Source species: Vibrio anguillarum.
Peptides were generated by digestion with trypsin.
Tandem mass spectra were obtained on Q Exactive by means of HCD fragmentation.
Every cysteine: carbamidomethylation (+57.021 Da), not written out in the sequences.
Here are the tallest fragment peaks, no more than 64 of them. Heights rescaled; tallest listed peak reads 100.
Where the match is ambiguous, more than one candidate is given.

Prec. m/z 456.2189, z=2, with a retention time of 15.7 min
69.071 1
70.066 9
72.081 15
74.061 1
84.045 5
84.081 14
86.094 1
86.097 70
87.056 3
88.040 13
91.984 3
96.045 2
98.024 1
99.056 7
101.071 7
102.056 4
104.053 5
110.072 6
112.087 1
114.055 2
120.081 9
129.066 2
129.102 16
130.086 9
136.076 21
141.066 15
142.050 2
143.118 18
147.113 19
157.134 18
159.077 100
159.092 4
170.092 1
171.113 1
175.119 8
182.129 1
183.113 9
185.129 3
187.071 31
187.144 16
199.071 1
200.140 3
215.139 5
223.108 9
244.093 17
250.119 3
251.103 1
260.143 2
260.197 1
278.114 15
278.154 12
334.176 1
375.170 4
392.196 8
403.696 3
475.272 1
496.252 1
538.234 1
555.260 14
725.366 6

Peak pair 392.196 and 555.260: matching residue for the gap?
The step is 163.064; tyrosine (Y) has residue mass 163.063 and matches it.

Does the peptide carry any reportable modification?
No, nothing to report.

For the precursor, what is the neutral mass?
Applying (m/z − 1.00728) × 2 yields 910.423 Da.

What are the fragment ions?
y1 +K at 147.113 | y2 +M at 278.154 | y3 +N at 392.196 | y4 +Y at 555.260 | y6 +GI at 725.366 | b2 +DA at 187.071 | b3 +G at 244.093 | y1-H2O at 129.102 | y1-NH3 at 130.086 | y2-H2O at 260.143 | y3-NH3 at 375.170 | y4-NH3 at 538.234 | a1 at 88.040 | a2 at 159.077 | int. AG-CO at 101.071 | int. AG at 129.066 | int. GI-CO at 143.118 | int. GI at 171.113 | int. YN-CO at 250.119 | int. YN at 278.114 | int. GIY at 334.176 | immonium K-NH3 at 84.081 | immonium L/I at 86.097 | immonium N at 87.056 | immonium M at 104.053 | immonium Y at 136.076

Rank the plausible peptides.
  DAGIYNMK: 99%